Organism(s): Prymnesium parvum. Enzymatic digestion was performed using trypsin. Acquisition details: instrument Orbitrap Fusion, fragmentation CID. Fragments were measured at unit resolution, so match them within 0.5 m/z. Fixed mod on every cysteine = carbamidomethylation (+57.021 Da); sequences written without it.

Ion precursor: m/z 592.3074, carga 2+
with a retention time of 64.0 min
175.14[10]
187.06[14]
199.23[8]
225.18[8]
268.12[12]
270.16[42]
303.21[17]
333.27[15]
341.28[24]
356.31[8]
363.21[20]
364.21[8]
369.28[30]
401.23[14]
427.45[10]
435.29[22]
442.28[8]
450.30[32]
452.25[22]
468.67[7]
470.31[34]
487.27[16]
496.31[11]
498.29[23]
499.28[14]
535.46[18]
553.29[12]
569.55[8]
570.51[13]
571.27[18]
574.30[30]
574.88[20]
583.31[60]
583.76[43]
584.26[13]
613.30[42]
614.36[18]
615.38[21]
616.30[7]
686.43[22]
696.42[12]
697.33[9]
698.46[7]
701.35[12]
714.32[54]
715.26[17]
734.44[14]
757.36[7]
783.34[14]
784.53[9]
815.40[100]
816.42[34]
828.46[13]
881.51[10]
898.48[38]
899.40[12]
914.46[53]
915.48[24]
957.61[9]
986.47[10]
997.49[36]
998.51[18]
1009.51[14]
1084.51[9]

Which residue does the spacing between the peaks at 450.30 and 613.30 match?
The gap amounts to 163.00; the matching residue is tyrosine (Y) at residue mass 163.06.

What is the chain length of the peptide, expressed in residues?
11 residues.

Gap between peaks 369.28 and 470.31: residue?
The step is 101.03; threonine (T) has residue mass 101.05 and matches it.

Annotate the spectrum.
175.14 -> y1 +R | 363.21 -> y3 +GM | 450.30 -> y4 +S | 613.30 -> y5 +Y | 714.32 -> y6 +T | 815.40 -> y7 +T | 914.46 -> y8 +V | 270.16 -> b3 +LGV | 369.28 -> b4 +V | 470.31 -> b5 +T | 571.27 -> b6 +T | 734.44 -> b7 +Y | 1009.51 -> b10 +SGM | 452.25 -> b5-H2O | 553.29 -> b6-H2O | 341.28 -> a4 | 442.28 -> a5 | 583.31 -> precursor-H2O++ | 614.36 -> y5 iso1 | 715.26 -> y6 iso1 | 816.42 -> y7 iso1 | 915.48 -> y8 iso1

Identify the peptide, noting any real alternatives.
LGVVTTYSGMR
Est. probability: 99%

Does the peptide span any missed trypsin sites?
Missed sites: 0.

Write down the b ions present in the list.
b3, b4, b5, b6, b7 and b10.